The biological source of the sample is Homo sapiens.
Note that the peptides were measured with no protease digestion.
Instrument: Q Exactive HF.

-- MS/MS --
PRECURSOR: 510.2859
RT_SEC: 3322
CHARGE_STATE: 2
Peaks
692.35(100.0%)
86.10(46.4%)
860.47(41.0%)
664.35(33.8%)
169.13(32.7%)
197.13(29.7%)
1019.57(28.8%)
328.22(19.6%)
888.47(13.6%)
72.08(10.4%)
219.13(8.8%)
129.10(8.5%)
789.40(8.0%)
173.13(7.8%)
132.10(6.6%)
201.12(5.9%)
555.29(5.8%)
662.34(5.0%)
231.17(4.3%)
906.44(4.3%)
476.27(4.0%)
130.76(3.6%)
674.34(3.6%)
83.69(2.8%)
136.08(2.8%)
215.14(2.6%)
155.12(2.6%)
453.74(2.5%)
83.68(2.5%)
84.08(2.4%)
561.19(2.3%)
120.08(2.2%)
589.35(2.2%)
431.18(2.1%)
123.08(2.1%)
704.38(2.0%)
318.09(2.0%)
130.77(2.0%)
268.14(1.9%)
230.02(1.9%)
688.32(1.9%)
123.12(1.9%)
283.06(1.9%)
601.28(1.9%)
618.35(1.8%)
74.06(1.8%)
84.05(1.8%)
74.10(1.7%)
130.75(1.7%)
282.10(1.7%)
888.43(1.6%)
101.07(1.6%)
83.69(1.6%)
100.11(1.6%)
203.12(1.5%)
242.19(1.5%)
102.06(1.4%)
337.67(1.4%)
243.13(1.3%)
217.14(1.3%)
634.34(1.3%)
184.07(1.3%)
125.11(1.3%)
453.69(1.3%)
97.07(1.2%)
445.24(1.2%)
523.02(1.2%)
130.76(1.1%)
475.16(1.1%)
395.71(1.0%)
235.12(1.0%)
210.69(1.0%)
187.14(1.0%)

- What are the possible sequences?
  1. [-17.0265]-QRLSSHPVL, high

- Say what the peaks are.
  72.08 imm. V, 84.05 a1, 86.10 imm. L/I, 101.07 imm. Q, 132.10 y1, 169.13 internal-PV-28, 173.13 internal-LS-28, 197.13 internal-PV, 201.12 internal-LS, 231.17 y2, 235.12 internal-HP, 268.14 b2, 328.22 y3, 337.67 b6-18^2, 555.29 b5, 664.35 a6, 674.34 b6-18, 692.35 b6, 789.40 b7, 860.47 a8, 888.47 b8, 1019.57 precursor